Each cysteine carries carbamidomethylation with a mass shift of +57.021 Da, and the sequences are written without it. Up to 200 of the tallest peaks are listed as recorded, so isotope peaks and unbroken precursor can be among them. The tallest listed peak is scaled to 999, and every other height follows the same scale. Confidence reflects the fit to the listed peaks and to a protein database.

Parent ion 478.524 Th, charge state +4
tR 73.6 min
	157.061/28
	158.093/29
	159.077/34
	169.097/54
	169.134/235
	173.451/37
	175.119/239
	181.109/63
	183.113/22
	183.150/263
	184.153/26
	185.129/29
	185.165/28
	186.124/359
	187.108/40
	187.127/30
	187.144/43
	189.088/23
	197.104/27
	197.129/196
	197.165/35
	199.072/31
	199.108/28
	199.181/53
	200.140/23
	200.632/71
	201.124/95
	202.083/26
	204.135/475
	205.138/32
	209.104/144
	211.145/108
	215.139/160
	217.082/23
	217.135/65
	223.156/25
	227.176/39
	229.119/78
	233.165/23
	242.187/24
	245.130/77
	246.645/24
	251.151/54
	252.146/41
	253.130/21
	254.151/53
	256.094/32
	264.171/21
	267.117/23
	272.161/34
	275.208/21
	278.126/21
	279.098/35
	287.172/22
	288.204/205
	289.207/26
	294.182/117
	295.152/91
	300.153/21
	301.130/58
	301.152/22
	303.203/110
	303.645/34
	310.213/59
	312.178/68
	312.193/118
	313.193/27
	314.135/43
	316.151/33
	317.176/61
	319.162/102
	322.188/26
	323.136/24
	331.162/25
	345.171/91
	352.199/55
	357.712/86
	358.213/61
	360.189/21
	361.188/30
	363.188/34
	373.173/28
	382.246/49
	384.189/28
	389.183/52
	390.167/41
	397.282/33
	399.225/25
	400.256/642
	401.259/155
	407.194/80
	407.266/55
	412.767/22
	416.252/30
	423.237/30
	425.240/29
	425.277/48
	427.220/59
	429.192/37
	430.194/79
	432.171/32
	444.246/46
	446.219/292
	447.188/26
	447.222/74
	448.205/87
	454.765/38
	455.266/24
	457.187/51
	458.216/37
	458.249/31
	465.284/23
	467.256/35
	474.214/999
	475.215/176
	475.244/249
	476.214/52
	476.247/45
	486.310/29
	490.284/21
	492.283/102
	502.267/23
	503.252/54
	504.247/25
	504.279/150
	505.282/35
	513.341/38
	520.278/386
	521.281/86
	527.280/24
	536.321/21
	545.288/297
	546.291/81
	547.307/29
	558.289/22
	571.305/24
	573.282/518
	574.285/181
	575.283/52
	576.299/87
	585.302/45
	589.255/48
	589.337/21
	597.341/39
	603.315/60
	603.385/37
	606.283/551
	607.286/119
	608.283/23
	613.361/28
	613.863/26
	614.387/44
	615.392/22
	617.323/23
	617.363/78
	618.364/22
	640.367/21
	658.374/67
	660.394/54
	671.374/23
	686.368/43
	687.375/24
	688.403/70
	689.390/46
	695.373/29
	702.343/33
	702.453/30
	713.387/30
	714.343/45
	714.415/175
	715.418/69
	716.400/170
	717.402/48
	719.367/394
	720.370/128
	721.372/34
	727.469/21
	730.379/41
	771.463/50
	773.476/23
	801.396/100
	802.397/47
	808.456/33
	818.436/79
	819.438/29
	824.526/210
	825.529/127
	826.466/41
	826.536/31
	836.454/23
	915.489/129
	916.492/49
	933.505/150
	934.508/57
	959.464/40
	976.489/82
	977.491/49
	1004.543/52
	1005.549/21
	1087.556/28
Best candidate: RGMEVIDTGKPITIPVGK (confidence 0.99)
Mods: none
Molecular formula: C84H147N23O25S
From protein: ATP synthase subunit beta (atpD, Q8RGE2)
Residues: 64-81
Protein's organism: Fusobacterium nucleatum
Observed mass: 1910.067 Da
Labelled peaks: 186.124 = y2-H2O, 187.108 = y2-NH3, 187.127 = y2-H2O+i, 197.104 = b2-NH3, 200.632 = y4(2+), 204.135 = y2, 205.138 = y2+i, 254.151 = internal-PVG, 287.172 = internal-TGK, 294.182 = internal-PIT-H2O, 303.203 = y3, 310.213 = internal-IPV, 312.193 = internal-PIT, 313.193 = internal-PIT+i, 317.176 = a3, 345.171 = b3, 363.188 = b10(3+), 382.246 = y4-H2O, 400.256 = y4, 401.259 = y4+i, 412.767 = y8(2+), 425.277 = internal-PITI, 446.219 = a4, 447.222 = a4+i, 457.187 = b4-NH3, 474.214 = b4, 475.215 = b4+i, 476.214 = b4+2i, 513.341 = y5, 545.288 = a5, 546.291 = a5+i, 573.282 = b5, 574.285 = b5+i, 575.283 = b5+2i, 613.361 = y12(2+), 613.863 = y12(2+)+i, 614.387 = y6, 615.392 = y6+i, 658.374 = a6, 686.368 = b6, 687.375 = b6+i, 727.469 = y7, 801.396 = b7, 802.397 = b7+i, 824.526 = y8, 825.529 = y8+i, 826.536 = y8+2i, 959.464 = b9, 1087.556 = b10

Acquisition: The sample derives from Fusobacterium nucleatum subsp. nucleatum ATCC 23726. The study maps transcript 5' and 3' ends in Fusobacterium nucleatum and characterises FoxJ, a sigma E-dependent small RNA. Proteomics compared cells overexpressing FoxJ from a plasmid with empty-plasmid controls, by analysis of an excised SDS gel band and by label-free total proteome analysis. The proteins underwent trypsin digestion. Instrument and fragmentation method: Orbitrap Fusion, HCD.